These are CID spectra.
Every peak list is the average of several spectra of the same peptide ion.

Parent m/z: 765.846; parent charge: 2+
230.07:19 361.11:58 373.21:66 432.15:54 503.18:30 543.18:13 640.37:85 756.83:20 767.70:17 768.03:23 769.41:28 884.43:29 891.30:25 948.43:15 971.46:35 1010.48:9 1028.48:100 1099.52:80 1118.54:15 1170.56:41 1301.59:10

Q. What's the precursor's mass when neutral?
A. 1529.677 Da [(m/z − 1.00728) × 2].

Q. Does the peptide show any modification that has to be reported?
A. The answer is no.

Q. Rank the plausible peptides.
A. NDMAAGSDEPGLPTR [99%]

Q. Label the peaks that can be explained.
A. 1028.48 y10, 640.37 y6, 1099.52 y11, 373.21 y3, 361.11 b3, 432.15 b4, 1170.56 y12, 971.46 y9, 503.18 b5, 884.43 y8, 769.41 y7, 891.30 b9, 756.83 parent-18^2, 230.07 b2, 543.18 b6-17, 1301.59 y13, 1010.48 y10-18

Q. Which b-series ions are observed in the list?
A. b2, b3, b4, b5 and b9.